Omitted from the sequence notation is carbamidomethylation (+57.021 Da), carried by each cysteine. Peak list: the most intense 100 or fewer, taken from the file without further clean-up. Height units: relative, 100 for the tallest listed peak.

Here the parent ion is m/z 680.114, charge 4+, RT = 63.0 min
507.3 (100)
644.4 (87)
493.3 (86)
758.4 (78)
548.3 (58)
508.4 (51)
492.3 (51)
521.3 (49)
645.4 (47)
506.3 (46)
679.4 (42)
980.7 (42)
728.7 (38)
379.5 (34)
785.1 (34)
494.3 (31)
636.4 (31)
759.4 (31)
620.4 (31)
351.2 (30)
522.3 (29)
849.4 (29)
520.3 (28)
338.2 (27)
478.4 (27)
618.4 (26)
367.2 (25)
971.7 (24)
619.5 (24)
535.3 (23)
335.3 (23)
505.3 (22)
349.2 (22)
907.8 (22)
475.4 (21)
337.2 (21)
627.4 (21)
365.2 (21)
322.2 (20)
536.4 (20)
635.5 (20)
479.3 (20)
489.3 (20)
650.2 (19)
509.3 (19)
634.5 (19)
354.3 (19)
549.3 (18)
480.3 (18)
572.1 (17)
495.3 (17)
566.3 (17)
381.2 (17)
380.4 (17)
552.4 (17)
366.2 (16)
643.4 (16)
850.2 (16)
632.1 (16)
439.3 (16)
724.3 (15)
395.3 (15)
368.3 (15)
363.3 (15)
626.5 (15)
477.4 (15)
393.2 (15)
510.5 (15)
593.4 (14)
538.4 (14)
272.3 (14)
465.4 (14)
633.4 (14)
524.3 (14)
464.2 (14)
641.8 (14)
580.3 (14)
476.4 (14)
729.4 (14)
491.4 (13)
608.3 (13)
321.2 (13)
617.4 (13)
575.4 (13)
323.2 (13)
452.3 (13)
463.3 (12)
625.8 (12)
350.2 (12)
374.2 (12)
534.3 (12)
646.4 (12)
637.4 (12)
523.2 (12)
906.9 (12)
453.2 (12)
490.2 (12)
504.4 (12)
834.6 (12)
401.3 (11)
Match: GPPIILEATLHLAEIEDM(ox)PLFEPR [0.98]
Mods: oxidation on M18 | Formula: C124H197N29O37S | Calculated monoisotopic mass: 2716.4146 Da | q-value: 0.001 | Protein match: Inactive tyrosine-protein kinase 7 (PTK7, Q13308) | Residues the ladder does not order: G1-I4, L6-E14, E16-M18, P19-L20, P23-R24
Fragment matches:
m/z 758.4: y6
m/z 548.3: y4
m/z 980.7: b18(2+)
m/z 728.7: b14(2+)
m/z 785.1: b15(2+)
m/z 759.4: y6 isotope
m/z 478.4: b5
m/z 365.2: b4
m/z 549.3: y4 isotope
m/z 272.3: y2
m/z 401.3: y3

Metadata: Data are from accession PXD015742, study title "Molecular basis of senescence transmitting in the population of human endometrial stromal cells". Taxon: Homo sapiens. Sample conditions: strain: endometrial stromal cells from menstrual blood; material: conditioned medium (secretome); treatment: sublethal H2O2 oxidative stress (senescent); time: 7 days after oxidative stress; medium: serum-free DMEM/F12, 16 h conditioning. Digestion was done with trypsin. The mass spectrometer was LTQ Orbitrap Velos. MS2 resolution: low (0.5 m/z tolerance).